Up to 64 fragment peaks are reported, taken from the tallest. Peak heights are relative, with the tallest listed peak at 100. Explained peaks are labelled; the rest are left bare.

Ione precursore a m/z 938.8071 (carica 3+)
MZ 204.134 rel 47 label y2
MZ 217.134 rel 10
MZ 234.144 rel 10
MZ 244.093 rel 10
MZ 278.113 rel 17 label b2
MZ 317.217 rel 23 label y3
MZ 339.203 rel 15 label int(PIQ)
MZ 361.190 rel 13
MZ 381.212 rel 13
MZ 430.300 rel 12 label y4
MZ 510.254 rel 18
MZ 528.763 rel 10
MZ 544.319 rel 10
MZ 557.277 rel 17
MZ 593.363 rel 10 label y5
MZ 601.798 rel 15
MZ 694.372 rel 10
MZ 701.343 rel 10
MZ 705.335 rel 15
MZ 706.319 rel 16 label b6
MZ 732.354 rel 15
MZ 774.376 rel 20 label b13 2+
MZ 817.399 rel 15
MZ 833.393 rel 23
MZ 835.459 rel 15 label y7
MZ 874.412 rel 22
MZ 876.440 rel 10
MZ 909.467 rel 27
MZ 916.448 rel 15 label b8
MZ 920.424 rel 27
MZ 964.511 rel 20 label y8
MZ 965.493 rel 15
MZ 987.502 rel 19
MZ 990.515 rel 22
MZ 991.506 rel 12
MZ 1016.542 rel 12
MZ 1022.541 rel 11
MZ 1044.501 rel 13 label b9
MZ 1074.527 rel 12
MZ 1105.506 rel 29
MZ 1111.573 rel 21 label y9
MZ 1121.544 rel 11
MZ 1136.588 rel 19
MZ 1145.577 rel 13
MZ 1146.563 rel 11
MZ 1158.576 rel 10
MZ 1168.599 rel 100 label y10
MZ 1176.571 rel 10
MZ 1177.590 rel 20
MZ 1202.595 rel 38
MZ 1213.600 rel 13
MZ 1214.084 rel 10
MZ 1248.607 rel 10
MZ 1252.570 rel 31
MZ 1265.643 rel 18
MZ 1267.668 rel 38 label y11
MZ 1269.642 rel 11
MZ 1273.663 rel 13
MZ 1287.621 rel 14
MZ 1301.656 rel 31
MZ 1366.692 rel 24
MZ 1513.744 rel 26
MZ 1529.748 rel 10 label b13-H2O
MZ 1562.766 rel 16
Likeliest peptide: YNDQGKPIQLENFVGFENQYLIGK 0.99
Modifications: none | Formula: C129H192N32O39 | Bonds covered: 13 of 23 | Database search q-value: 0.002 | Source protein: Uncharacterized protein (107981147, A0A7M7J0H0) | Protein positions: 176-199 | Organism: Nasonia vitripennis | Order not fixed by the main ion series: Y1-N2, D3-K6, P7-I8, L10-F13, N18-Q19, G23-K24
Another precursor seems to contribute: RANNTPYGLSAGVFTENLNTALEFSK, charge 3, m/z 938.81; its peaks: 234.144: y2; 381.212: y3; 510.254: y4; 557.277: b5; 694.372: y6; 874.412: b8; 909.467: y8; 987.502: b9; 1022.541: y9; 1074.527: b10; 1136.588: y10; 1202.595: b12; 1301.656: b13; 1513.744: y13

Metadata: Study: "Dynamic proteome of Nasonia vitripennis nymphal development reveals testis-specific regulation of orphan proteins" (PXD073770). The sample was prepared from Nasonia vitripennis. Enzymatic digestion was performed using trypsin. Measurements were performed with Q Exactive HF as the instrument.